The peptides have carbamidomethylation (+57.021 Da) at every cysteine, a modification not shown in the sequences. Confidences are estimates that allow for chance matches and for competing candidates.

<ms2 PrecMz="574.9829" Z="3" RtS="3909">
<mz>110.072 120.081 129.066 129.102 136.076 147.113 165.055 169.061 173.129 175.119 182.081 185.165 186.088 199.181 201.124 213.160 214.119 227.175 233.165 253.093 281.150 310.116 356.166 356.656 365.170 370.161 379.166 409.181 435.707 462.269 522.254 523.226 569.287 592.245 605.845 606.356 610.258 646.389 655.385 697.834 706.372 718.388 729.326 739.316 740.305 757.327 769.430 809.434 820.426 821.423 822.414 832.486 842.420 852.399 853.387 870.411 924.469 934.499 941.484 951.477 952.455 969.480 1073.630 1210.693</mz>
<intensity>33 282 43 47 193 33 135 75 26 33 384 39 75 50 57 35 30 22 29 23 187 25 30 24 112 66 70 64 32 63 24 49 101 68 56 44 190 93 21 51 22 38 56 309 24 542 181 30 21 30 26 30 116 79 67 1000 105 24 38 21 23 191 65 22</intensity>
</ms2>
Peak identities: 175.119 = y1 +R, 462.269 = y4 +SSI, 646.389 = y6 +AL, 832.486 = y8 +SV, 1073.630 = y11 +GAL, 1210.693 = y12 +H, 605.845 = y12(2+), 655.385 = y13(2+) +V, 769.430 = y15(2+) +PM, 186.088 = b2 +GQ, 169.061 = b2-NH3, 110.072 = imm H
ID: GQPMVHGALSVALSSIR
ID confidence: 90%
Elemental formula: C74H127N23O22S
Precursor mass error: +1.3 ppm
Cleavages seen: 8 of 16
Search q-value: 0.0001
Protein: Tyrosine-protein phosphatase non-receptor type 23 (Ptpn23, Q6PB44)
Position in protein: 1364-1380
Taxon: Mus musculus

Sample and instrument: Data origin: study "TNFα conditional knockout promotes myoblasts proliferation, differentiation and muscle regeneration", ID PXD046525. Sampled organism(s): Mus musculus. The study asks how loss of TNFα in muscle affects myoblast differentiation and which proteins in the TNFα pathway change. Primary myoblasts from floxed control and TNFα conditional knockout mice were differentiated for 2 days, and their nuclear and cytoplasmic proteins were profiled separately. Conditions of this sample: material: primary myoblasts; genotype: floxed control (Tnf flox); time: 2 days differentiation; extract: cytoplasmic protein fraction. Digested with trypsin. These are HCD spectra acquired on Orbitrap Exploris 480.